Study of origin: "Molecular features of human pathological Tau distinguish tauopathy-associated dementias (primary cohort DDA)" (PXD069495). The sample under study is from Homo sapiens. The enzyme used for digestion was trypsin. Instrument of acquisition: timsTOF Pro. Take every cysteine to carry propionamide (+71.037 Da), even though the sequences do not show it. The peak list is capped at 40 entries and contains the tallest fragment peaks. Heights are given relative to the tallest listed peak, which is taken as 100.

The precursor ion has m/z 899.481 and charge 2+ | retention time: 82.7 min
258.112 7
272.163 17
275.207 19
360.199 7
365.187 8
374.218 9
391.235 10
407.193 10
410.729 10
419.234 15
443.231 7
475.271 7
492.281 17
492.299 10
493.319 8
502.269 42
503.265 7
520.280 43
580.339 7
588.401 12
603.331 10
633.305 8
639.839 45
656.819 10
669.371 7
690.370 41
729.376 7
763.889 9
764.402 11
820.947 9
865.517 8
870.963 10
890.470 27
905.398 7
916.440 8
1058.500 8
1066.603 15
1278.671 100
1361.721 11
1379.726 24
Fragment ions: 275.21 [y(2)]; 588.40 [y(5)]; 1066.60 [y(9)]; 1278.67 [y(11)]; 639.84 [y(11)++]; 1379.73 [y(12)]; 690.37 [y(12)++]; 763.89 [y(13)++]; 272.16 [b(3)]; 419.23 [b(4)]; 520.28 [b(5)]; 1361.72 [y(12)-H2O]; 502.27 [b(5)-H2O]; 916.44 [b(9)-H2O]; 391.24 [a(4)]; 492.28 [a(5)]; 890.47 [parent-H2O++]
Proposed peptides:
1. TGLFTPDMAFETIVKK [fairly confident]
Mods: none | Formula: C83H132N18O24S | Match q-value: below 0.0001 | Protein match: Dynamin-1 (DNM1, Q05193) | Protein positions: 400-415 | Measured neutral mass: 1796.947 Da | Order not shown by the fragments: T1-L3, P6-D7, M8-E11, T12-V14